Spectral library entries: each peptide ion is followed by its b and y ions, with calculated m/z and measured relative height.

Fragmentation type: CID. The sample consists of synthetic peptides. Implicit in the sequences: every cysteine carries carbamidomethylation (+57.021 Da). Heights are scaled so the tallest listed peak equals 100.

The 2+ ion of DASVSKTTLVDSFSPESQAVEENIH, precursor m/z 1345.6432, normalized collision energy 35
383.204 = 1.8% <y3>
460.204 = 2.0% <b5>
512.246 = 6.9% <y4>
588.299 = 3.3% <b6>
602.806 = 1.0% <b12(2+)>
641.289 = 17.0% <y5>
670.310 = 0.6% <y12(2+)>
676.341 = 0.5% <b13(2+)>
689.346 = 9.8% <b7>
740.357 = 9.9% <y6>
768.383 = 0.8% <b15(2+)>
787.360 = 0.8% <y14(2+)>
790.394 = 5.4% <b8>
811.394 = 13.5% <y7>
844.874 = 1.9% <y15(2+)>
876.420 = 0.8% <b17(2+)>
894.408 = 0.5% <y16(2+)>
903.478 = 14.1% <b9>
939.453 = 4.7% <y8>
940.450 = 2.7% <b18(2+)>
1001.474 = 2.4% <y18(2+)>
1002.547 = 25.3% <b10>
1025.502 = 1.1% <b20(2+)>
1026.485 = 25.9% <y9>
1116.045 = 10.2% <y20(2+)>
1117.573 = 55.8% <b11>
1154.545 = 1.3% <b22(2+)>
1155.528 = 6.7% <y10>
1204.606 = 5.1% <b12>
1209.095 = 2.8% <y22(2+)>
1211.566 = 2.9% <b23(2+)>
1252.580 = 100.0% <y11>
1252.611 = 100.0% <y23(2+)>
1351.674 = 7.1% <b13>
1438.706 = 25.5% <b14>
1486.681 = 14.4% <y13>
1535.759 = 2.2% <b15>
1573.713 = 78.0% <y14>
1664.801 = 9.5% <b16>
1688.740 = 53.6% <y15>
1751.833 = 2.8% <b17>
1787.808 = 29.0% <y16>
1879.892 = 5.4% <b18>
1900.892 = 9.5% <y17>
1950.929 = 4.3% <b19>

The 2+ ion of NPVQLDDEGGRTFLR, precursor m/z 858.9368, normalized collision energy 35
288.203 = 0.9% <y2>
311.171 = 12.2% <b3>
403.735 = 4.0% <y7(2+)>
435.271 = 4.8% <y3>
439.230 = 11.6% <b4>
468.257 = 27.7% <y8(2+)>
525.770 = 27.3% <y9(2+)>
536.319 = 16.8% <y4>
552.314 = 8.8% <b5>
583.283 = 3.2% <y10(2+)>
591.281 = 1.9% <b11(2+)>
639.826 = 1.7% <y11(2+)>
641.805 = 1.3% <b12(2+)>
667.341 = 25.0% <b6>
692.420 = 2.1% <y5>
703.855 = 9.9% <y12(2+)>
715.339 = 2.1% <b13(2+)>
749.442 = 1.5% <y6>
753.389 = 71.9% <y13(2+)>
771.881 = 5.1% <b14(2+)>
782.368 = 41.0% <b7>
801.915 = 24.5% <y14(2+)>
806.463 = 30.0% <y7>
911.411 = 4.1% <b8>
935.506 = 100.0% <y8>
968.432 = 1.0% <b9>
1025.453 = 1.2% <b10>
1050.533 = 64.5% <y9>
1165.560 = 5.3% <y10>
1181.555 = 9.0% <b11>
1278.644 = 1.9% <y11>
1282.602 = 2.5% <b12>
1406.702 = 3.2% <y12>
1429.671 = 3.5% <b13>
1505.771 = 0.4% <y13>
1542.755 = 14.5% <b14>

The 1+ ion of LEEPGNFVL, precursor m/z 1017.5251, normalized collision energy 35
372.177 = 0.5% <b3>
469.229 = 0.3% <b4>
492.282 = 0.3% <y4>
526.251 = 0.8% <b5>
549.303 = 0.4% <y5>
640.294 = 7.6% <b6>
646.356 = 100.0% <y6>
775.398 = 20.1% <y7>
787.362 = 26.2% <b7>
886.430 = 69.7% <b8>
904.441 = 4.0% <y8>

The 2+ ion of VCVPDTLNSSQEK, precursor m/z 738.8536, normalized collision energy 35
260.106 = 10.2% <b2>
276.155 = 0.4% <y2>
359.175 = 17.9% <b3>
403.206 = 0.7% <y7(2+)>
404.214 = 0.8% <y3>
456.228 = 0.1% <b4>
491.246 = 2.1% <y4>
511.243 = 0.4% <y9(2+)>
559.770 = 4.2% <y10(2+)>
571.254 = 0.9% <b5>
578.278 = 3.3% <y5>
609.304 = 12.6% <y11(2+)>
672.302 = 1.2% <b6>
689.319 = 2.1% <y12(2+)>
692.321 = 5.7% <y6>
785.386 = 3.0% <b7>
805.405 = 2.0% <y7>
899.429 = 1.8% <b8>
906.453 = 3.0% <y8>
986.461 = 1.2% <b9>
1021.480 = 1.5% <y9>
1073.493 = 0.3% <b10>
1118.532 = 100.0% <y10>
1201.552 = 1.9% <b11>
1217.601 = 16.0% <y11>
1330.594 = 1.4% <b12>
1377.631 = 0.1% <y12>

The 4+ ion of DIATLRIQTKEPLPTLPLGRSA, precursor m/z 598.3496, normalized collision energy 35
167.098 = 0.1% <y3(2+)>
195.608 = 0.4% <y4(2+)>
300.677 = 7.1% <y6(2+)>
335.698 = 1.1% <b6(2+)>
380.896 = 1.0% <b10(3+)>
390.210 = 3.4% <y4>
392.240 = 22.5% <b7(2+)>
407.743 = 3.6% <y8(2+)>
423.910 = 0.3% <b11(3+)>
456.261 = 14.3% <b12(3+)>
456.269 = 14.3% <y9(2+)>
460.273 = 0.6% <y13(3+)>
493.956 = 1.8% <y14(3+)>
512.811 = 4.6% <y10(2+)>
526.307 = 3.3% <b14(3+)>
536.642 = 2.3% <y15(3+)>
561.338 = 4.1% <y11(2+)>
570.840 = 8.0% <b10(2+)>
574.337 = 2.9% <y16(3+)>
625.859 = 2.3% <y12(2+)>
626.370 = 11.8% <y17(3+)>
670.388 = 8.7% <b6>
683.888 = 11.1% <b12(2+)>
689.906 = 3.9% <y13(2+)>
740.430 = 46.5% <y14(2+)>
759.121 = 40.8% <y21(3+)>
767.781 = 18.8% <b21(3+)>
788.956 = 4.7% <b14(2+)>
804.459 = 2.9% <y15(2+)>
814.478 = 4.9% <y8>
839.480 = 100.0% <b15(2+)>
861.001 = 1.3% <y16(2+)>
911.531 = 18.3% <y9>
944.549 = 0.5% <b17(2+)>
995.594 = 0.9% <y18(2+)>
1012.579 = 14.2% <b9>
1024.615 = 0.6% <y10>
1029.602 = 0.5% <b19(2+)>
1081.636 = 0.6% <y20(2+)>
1107.652 = 0.2% <b20(2+)>
1121.668 = 4.4% <y11>
1140.674 = 0.9% <b10>
1250.710 = 0.1% <y12>
1269.716 = 0.5% <b11>
1366.769 = 0.1% <b12>
1378.805 = 0.1% <y13>
1479.853 = 0.1% <y14>
1576.906 = 0.1% <b14>

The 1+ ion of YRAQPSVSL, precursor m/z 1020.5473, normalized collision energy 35
318.202 = 1.4% <y3>
320.172 = 9.8% <b2>
391.209 = 11.8% <b3>
405.234 = 0.5% <y4>
502.287 = 62.5% <y5>
519.267 = 28.8% <b4>
616.320 = 1.5% <b5>
630.346 = 5.4% <y6>
701.383 = 2.8% <y7>
703.352 = 12.0% <b6>
802.421 = 20.7% <b7>
857.484 = 7.5% <y8>
889.453 = 100.0% <b8>

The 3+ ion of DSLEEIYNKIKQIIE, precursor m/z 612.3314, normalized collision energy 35
203.066 = 0.5% <b2>
261.145 = 3.0% <y2>
316.150 = 0.9% <b3>
372.237 = 0.4% <y6(2+)>
374.229 = 0.3% <y3>
436.284 = 0.4% <y7(2+)>
445.193 = 1.3% <b4>
493.306 = 0.7% <y8(2+)>
502.287 = 0.8% <y4>
546.764 = 3.1% <b9(2+)>
574.235 = 1.6% <b5>
574.837 = 3.7% <y9(2+)>
603.306 = 3.9% <b10(2+)>
630.382 = 2.4% <y5>
631.379 = 1.9% <y10(2+)>
667.354 = 0.9% <b11(2+)>
687.320 = 4.7% <b6>
731.383 = 4.9% <b12(2+)>
743.466 = 2.4% <y6>
760.422 = 11.9% <y12(2+)>
787.925 = 42.8% <b13(2+)>
816.964 = 10.1% <y13(2+)>
844.467 = 100.0% <b14(2+)>
850.383 = 1.5% <b7>
860.480 = 0.4% <y14(2+)>
871.561 = 0.1% <y7>
964.426 = 1.3% <b8>
985.604 = 0.1% <y8>
1092.521 = 1.3% <b9>
1148.667 = 0.1% <y9>
1205.605 = 2.4% <b10>
1333.700 = 0.2% <b11>
1574.842 = 0.1% <b13>

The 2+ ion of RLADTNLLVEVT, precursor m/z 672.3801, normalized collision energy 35
219.134 = 1.6% <y2>
270.192 = 0.1% <b2>
336.177 = 0.1% <b6(2+)>
341.230 = 0.4% <b3>
348.177 = 3.9% <y3>
392.719 = 0.4% <b7(2+)>
447.245 = 1.9% <y4>
449.261 = 2.7% <b8(2+)>
456.257 = 0.9% <b4>
498.795 = 10.6% <b9(2+)>
557.304 = 0.6% <b5>
560.329 = 2.0% <y5>
563.317 = 62.8% <b10(2+)>
612.851 = 100.0% <b11(2+)>
784.431 = 5.1% <b7>
787.456 = 0.2% <y7>
888.504 = 0.2% <y8>
897.515 = 9.8% <b8>
996.584 = 21.0% <b9>
1003.531 = 0.1% <y9>
1074.568 = 0.1% <y10>
1125.626 = 16.2% <b10>
1187.652 = 0.1% <y11>
1224.695 = 0.3% <b11>

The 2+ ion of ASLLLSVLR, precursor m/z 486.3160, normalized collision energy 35
159.076 = 2.3% <b2>
175.119 = 8.6% <y1>
272.160 = 15.4% <b3>
288.203 = 21.4% <y2>
350.739 = 0.5% <y6(2+)>
385.245 = 54.1% <b4>
387.271 = 27.6% <y3>
407.281 = 31.7% <y7(2+)>
450.797 = 2.8% <y8(2+)>
474.303 = 97.4% <y4>
498.329 = 40.9% <b5>
585.361 = 15.1% <b6>
587.388 = 100.0% <y5>
684.429 = 7.3% <b7>
700.472 = 38.8% <y6>
797.513 = 8.3% <b8>
813.556 = 16.7% <y7>
900.588 = 0.5% <y8>

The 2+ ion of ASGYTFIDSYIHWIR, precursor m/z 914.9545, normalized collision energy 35
288.203 = 5.7% <y2>
379.161 = 2.0% <b4>
474.282 = 33.7% <y3>
480.209 = 4.9% <b5>
487.764 = 0.6% <y7(2+)>
545.277 = 1.0% <y8(2+)>
601.819 = 3.3% <y9(2+)>
611.341 = 80.1% <y4>
627.277 = 9.6% <b6>
675.354 = 12.2% <y10(2+)>
678.317 = 2.9% <b12(2+)>
724.425 = 32.6% <y5>
725.878 = 26.5% <y11(2+)>
740.361 = 6.8% <b7>
771.357 = 1.4% <b13(2+)>
807.409 = 10.1% <y12(2+)>
835.920 = 32.6% <y13(2+)>
855.388 = 17.2% <b8>
879.436 = 10.7% <y14(2+)>
887.489 = 29.0% <y6>
942.420 = 2.4% <b9>
974.521 = 78.8% <y7>
1089.548 = 100.0% <y8>
1105.484 = 7.3% <b10>
1202.632 = 59.6% <y9>
1218.568 = 9.6% <b11>
1349.700 = 34.4% <y10>
1355.627 = 27.6% <b12>
1450.748 = 19.8% <y11>
1541.706 = 13.7% <b13>
1613.811 = 0.3% <y12>
1654.790 = 12.4% <b14>
1670.833 = 0.2% <y13>

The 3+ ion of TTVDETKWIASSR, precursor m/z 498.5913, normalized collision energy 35
175.095 = 7.4% <y3(2+)>
175.119 = 7.4% <y1>
203.103 = 13.0% <b2>
210.614 = 1.5% <y4(2+)>
262.151 = 2.6% <y2>
267.156 = 5.2% <y5(2+)>
302.171 = 1.0% <b3>
349.183 = 18.5% <y3>
360.195 = 11.3% <y6(2+)>
388.195 = 2.7% <b7(2+)>
417.198 = 2.1% <b4>
420.220 = 76.4% <y4>
424.243 = 2.2% <y7(2+)>
474.767 = 11.2% <y8(2+)>
481.235 = 23.8% <b8(2+)>
533.304 = 13.3% <y5>
537.777 = 34.9% <b9(2+)>
539.288 = 6.1% <y9(2+)>
546.241 = 2.9% <b5>
573.295 = 5.6% <b10(2+)>
596.801 = 31.6% <y10(2+)>
616.812 = 1.6% <b11(2+)>
646.336 = 100.0% <y11(2+)>
647.288 = 97.0% <b6>
660.328 = 2.5% <b12(2+)>
696.859 = 10.9% <y12(2+)>
719.383 = 6.5% <y6>
775.383 = 8.1% <b7>
847.478 = 0.2% <y7>
948.526 = 0.1% <y8>
961.463 = 17.1% <b8>
1074.547 = 1.2% <b9>

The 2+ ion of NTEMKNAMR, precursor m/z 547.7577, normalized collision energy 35
175.119 = 8.7% <y1>
216.098 = 23.9% <b2>
246.123 = 1.3% <y4(2+)>
306.159 = 6.9% <y2>
310.171 = 5.3% <y5(2+)>
345.140 = 13.1% <b3>
359.663 = 1.7% <b6(2+)>
375.691 = 10.3% <y6(2+)>
377.197 = 11.0% <y3>
395.182 = 2.2% <b7(2+)>
440.212 = 20.1% <y7(2+)>
476.181 = 8.3% <b4>
491.239 = 100.0% <y4>
604.276 = 1.8% <b5>
619.334 = 38.0% <y5>
718.319 = 4.5% <b6>
750.375 = 61.7% <y6>
789.356 = 4.1% <b7>
879.418 = 41.2% <y7>
920.396 = 7.6% <b8>
980.465 = 1.2% <y8>

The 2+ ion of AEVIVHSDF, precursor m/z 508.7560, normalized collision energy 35
166.086 = 15.4% <y1>
201.087 = 49.1% <b2>
253.106 = 0.3% <y4(2+)>
281.113 = 2.0% <y2>
300.155 = 33.5% <b3>
325.187 = 0.3% <b6(2+)>
359.182 = 0.7% <y6(2+)>
368.145 = 4.9% <y3>
408.716 = 16.7% <y7(2+)>
413.239 = 19.2% <b4>
426.217 = 13.9% <b8(2+)>
473.237 = 3.1% <y8(2+)>
512.308 = 0.1% <b5>
604.273 = 39.8% <y5>
649.367 = 9.7% <b6>
717.357 = 65.9% <y6>
736.399 = 2.9% <b7>
816.425 = 100.0% <y7>
851.426 = 39.6% <b8>
945.468 = 0.8% <y8>